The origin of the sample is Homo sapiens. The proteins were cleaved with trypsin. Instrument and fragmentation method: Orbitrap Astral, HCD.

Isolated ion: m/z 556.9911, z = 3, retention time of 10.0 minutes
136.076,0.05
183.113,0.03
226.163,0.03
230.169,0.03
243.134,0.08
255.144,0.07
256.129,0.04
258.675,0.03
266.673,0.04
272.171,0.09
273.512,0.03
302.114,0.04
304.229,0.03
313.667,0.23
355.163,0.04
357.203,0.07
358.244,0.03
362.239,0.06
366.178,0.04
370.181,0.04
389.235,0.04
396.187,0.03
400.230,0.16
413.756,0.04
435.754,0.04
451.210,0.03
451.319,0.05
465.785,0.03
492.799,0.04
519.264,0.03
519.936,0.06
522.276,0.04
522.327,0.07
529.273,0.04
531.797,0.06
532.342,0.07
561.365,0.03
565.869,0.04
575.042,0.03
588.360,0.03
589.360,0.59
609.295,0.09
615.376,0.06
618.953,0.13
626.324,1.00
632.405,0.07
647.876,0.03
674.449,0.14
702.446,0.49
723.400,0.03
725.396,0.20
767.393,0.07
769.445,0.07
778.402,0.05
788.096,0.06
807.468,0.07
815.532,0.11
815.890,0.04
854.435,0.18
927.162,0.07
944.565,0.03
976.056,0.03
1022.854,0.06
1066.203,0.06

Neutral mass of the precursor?
The m/z less the proton mass (1.00728), all multiplied by 3, is 1667.951 Da.

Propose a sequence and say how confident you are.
{"(+304.21)-GLGGLLEVPEQPR": 0.99}

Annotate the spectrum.
- 272.171: y2
- 400.230: y3
- 529.273: y4
- 626.324: y5
- 313.667: y5++
- 725.396: y6
- 854.435: y7
- 362.239: b1
- 532.342: b3
- 589.360: b4
- 702.446: b5
- 815.532: b6
- 944.565: b7
- 255.144: y2-NH3
- 609.295: y5-NH3
- 531.797: y9-H2O++
- 561.365: a4
- 674.449: a5
- 243.134: internal LE
- 355.163: internal PEQ